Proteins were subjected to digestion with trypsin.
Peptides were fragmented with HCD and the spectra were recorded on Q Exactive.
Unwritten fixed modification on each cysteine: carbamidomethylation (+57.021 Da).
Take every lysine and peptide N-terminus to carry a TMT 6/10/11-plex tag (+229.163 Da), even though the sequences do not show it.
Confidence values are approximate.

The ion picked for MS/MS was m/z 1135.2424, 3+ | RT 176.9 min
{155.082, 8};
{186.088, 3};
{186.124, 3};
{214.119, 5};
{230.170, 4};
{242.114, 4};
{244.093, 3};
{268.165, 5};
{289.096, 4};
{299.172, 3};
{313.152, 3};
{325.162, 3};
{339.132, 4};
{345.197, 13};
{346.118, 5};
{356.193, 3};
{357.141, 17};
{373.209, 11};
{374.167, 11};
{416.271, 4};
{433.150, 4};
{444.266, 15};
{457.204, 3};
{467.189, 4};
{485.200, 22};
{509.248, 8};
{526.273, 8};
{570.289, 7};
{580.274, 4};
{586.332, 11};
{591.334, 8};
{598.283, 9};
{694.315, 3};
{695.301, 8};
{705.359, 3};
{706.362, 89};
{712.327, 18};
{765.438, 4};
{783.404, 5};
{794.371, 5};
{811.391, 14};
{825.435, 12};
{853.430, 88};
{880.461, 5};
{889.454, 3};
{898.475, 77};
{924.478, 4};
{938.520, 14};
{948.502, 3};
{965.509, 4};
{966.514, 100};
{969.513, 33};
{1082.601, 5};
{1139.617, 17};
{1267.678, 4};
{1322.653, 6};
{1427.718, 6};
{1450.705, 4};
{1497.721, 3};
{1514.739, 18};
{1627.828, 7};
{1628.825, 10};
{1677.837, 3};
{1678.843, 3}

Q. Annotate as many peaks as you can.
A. 155.082 internal PG; 186.088 internal QG; 186.124 internal NV-CO; 214.119 internal NV; 230.170 intact tag; 242.114 internal PGS; 244.093 internal DQ; 268.165 internal IPG; 289.096 internal CQ; 299.172 internal QGL; 313.152 internal PSQ; 345.197 b1; 346.118 internal CQG; 356.193 internal QLN; 357.141 internal PGSD; 373.209 y4; 416.271 a2; 433.150 internal SCQG; 444.266 b2; 485.200 internal PGSDQ; 526.273 internal PSQGR; 586.332 y6; 591.334 b3; 598.283 internal PGSDQL; 705.359 y14-H2O^2; 706.362 b4; 825.435 a5; 853.430 b5; 880.461 y9-H2O; 898.475 y9; 938.520 a6; 948.502 b6-H2O; 966.514 b6; 969.513 y10; 1082.601 y11; 1139.617 y12; 1267.678 y13; 1322.653 b10; 1427.718 y14; 1450.705 b11; 1497.721 y15-NH3; 1514.739 y15; 1627.828 y16; 1628.825 y16 iso1; 1677.837 b13; 1678.843 b13 iso1

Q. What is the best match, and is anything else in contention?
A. DVFDFIPGSDQLNVISCQGLAPSQGRPGLS
Estimated probability: 99%